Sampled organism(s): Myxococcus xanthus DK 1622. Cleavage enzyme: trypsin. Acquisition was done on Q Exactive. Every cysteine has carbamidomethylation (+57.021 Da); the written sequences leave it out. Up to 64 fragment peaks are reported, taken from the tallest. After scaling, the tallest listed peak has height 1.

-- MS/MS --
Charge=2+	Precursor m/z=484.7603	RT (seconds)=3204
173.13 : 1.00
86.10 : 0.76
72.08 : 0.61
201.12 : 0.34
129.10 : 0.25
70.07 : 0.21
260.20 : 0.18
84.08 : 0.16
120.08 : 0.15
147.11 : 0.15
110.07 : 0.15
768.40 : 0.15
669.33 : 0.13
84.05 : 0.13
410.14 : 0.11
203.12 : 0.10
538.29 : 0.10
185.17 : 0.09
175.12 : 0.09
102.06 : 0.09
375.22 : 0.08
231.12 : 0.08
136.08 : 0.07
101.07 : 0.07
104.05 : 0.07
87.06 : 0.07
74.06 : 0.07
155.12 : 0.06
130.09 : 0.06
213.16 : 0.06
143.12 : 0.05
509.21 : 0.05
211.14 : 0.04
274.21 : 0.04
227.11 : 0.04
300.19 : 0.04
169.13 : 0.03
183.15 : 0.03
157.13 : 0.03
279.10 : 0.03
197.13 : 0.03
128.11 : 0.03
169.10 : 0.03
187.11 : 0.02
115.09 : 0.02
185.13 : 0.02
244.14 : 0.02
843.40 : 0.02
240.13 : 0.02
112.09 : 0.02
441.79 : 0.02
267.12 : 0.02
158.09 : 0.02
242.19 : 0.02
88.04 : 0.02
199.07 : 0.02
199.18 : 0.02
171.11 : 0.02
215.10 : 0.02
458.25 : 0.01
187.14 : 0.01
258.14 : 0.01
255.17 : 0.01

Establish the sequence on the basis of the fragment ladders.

The 2+ precursor ion, m/z 484.7603, has neutral mass 967.506 Da.

Reading from the C-terminal end, the y series starts at water plus a proton (19.018):
y1 147.11: +128.09 = K
y2 260.20: +113.09 = L/I
y3 375.22: +115.02 = D
y4 538.29: +163.07 = Y
y5 669.33: +131.04 = M
y6 768.40: +99.07 = V
Step from the final y ion to the whole peptide (MH+): 200.11 = possibly L/I + S, or T + V

From the N-terminus, the b series, with one proton (1.007) as its origin:
b2 201.12: +200.11 = possibly L/I + S, or T + V
b3 300.19: +99.07 = V

These singly charged ions give only part of the sequence: <gap 200.11>VMYDLK. I and L are not distinguished.

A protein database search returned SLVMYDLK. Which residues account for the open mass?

The gap of 200.11 is SL, calculated 200.116.
Total: 967.505 Da calculated, 967.506 Da from the precursor.

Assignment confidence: 99%
Peak annotations: 147.11: y1, 260.20: y2, 375.22: y3, 538.29: y4, 669.33: y5, 768.40: y6, 201.12: b2, 300.19: b3, 129.10: y1-18, 130.09: y1-17, 242.19: y2-18, 173.13: a2, 185.17: internal-LV-28, 203.12: internal-VM-28, 213.16: internal-LV, 231.12: internal-VM, 279.10: internal-YD, 410.14: internal-MYD, 509.21: internal-VMYD, 72.08: immonium V, 84.08: immonium K-17, 86.10: immonium L/I, 88.04: immonium D, 104.05: immonium M, 136.08: immonium Y